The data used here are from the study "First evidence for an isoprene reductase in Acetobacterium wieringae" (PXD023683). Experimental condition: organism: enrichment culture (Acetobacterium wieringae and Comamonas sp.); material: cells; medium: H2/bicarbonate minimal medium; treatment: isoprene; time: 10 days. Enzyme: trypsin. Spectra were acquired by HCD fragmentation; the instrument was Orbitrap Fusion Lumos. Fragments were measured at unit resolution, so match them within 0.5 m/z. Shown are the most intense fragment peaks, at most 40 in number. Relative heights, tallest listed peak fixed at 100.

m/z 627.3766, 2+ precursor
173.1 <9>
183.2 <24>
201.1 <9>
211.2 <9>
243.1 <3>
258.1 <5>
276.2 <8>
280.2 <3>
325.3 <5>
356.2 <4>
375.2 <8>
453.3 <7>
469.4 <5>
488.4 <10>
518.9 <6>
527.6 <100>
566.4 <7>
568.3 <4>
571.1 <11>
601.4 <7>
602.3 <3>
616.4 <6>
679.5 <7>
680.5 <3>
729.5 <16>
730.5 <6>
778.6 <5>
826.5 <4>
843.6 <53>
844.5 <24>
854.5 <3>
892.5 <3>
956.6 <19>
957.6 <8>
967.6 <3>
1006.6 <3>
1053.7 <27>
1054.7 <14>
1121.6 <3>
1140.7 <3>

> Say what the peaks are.
- y2 +EK, 276.2
- y3 +V, 375.2
- y4 +L, 488.4
- y5 +I, 601.4
- y6 +Q, 729.5
- y7 +N, 843.6
- y8 +I, 956.6
- y9 +P, 1053.7
- y9++, 527.6
- y10 +S, 1140.7
- y10++, 571.1
- b2 +LS, 201.1
- y2-H2O, 258.1
- y7-NH3, 826.5
- b2-H2O, 183.2
- b3-H2O, 280.2
- a2, 173.1
- y5 M+1, 602.3
- y6 M+1, 730.5
- y7 M+1, 844.5
- y8 M+1, 957.6
- y9 M+1, 1054.7

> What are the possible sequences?
* LSPINQILVEK - very high, 99%

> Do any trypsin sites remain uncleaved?
No site was missed.